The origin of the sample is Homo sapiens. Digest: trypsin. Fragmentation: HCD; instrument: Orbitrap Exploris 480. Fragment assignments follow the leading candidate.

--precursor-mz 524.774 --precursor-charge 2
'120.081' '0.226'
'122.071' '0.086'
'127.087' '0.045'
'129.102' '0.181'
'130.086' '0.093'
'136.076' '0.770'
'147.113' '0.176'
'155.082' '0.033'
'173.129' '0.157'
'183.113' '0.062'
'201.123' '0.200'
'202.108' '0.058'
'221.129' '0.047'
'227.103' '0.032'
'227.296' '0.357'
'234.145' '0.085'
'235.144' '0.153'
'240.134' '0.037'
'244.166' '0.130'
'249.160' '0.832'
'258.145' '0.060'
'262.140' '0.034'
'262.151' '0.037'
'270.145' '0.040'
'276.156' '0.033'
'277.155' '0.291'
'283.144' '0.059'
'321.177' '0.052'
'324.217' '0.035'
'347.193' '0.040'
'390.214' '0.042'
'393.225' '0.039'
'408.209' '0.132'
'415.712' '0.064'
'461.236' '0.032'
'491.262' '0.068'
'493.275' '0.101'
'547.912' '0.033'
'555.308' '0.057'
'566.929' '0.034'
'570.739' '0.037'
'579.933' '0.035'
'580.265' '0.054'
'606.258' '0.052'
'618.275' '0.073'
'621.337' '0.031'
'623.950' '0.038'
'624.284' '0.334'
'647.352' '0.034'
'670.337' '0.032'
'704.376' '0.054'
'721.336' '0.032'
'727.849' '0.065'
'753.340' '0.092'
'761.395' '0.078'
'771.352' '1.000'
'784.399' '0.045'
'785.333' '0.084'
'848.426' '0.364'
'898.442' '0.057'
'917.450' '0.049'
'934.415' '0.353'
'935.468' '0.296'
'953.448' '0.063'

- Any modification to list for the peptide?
  No, nothing to report.

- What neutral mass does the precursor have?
  The calculation (m/z − 1.00728) × 2 returns 1047.533 Da.

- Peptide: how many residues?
  Length: 11 residues.

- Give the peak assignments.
  129.10 y(1)-H2O | 130.09 y(1)-NH3 | 147.11 y(1) | 173.13 a(2) | 183.11 b(2)-H2O | 201.12 b(2) | 240.13 internal-GVT-H2O | 258.15 internal-GVT | 270.15 b(3)-H2O | 390.21 y(3) | 415.71 y(9)-H2O²⁺ | 491.26 y(4) | 647.35 y(6) | 704.38 y(7) | 761.40 y(8) | 848.43 y(9) | 917.45 y(10)-H2O | 935.47 y(10)

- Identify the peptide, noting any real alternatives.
  ISSGGGVTGWK
Chance of being right: 99%
Other contenders: none close

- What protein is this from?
  Ras-related protein Rab-10 (RAB10, P61026), residues 186 to 196.

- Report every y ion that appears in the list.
  y1, y3, y4, y6, y7, y8, y9 and y10.